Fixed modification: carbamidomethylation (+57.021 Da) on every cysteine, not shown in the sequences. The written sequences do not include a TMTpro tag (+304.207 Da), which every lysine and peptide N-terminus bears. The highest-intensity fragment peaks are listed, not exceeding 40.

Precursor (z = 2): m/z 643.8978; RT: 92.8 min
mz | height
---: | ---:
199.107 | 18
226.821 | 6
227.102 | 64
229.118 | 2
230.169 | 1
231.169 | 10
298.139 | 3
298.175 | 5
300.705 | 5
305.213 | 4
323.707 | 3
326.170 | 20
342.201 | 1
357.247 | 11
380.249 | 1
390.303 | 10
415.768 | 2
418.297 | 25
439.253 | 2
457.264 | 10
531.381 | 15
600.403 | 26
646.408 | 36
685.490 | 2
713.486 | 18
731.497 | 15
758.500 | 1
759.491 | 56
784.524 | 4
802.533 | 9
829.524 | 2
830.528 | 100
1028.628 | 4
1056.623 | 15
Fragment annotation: 231.169 y2 | 457.264 y4 | 418.297 b1 | 531.381 b2 | 646.408 b3 | 759.491 b4 | 830.528 b5 | 1056.623 b7 | 342.201 y3-18 | 439.253 y4-18 | 390.303 a1 | 731.497 a4 | 802.533 a5 | 1028.628 a7 | 199.107 int(PE-28) | 227.102 int(PE) | 229.118 int(IS[+27.9949]) | 298.139 int(APE) | 326.170 int(PEV) | 305.213 whole tag
Sequence: IIS[+27.9949]LAPEVL - highly likely, 90%
Modified residues: formylation on S3 | Chemical formula: C54[13C]7H104N10[15N]2O17 | Error: -0.6 ppm | Intensity explained: 83% | Bonds covered: 6 of 8 | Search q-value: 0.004 | Neutral mass: 1285.781 Da | Stretches of unproven order: P6-E7, V8-L9

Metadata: The protease here was trypsin. Acquired on Orbitrap Fusion Lumos.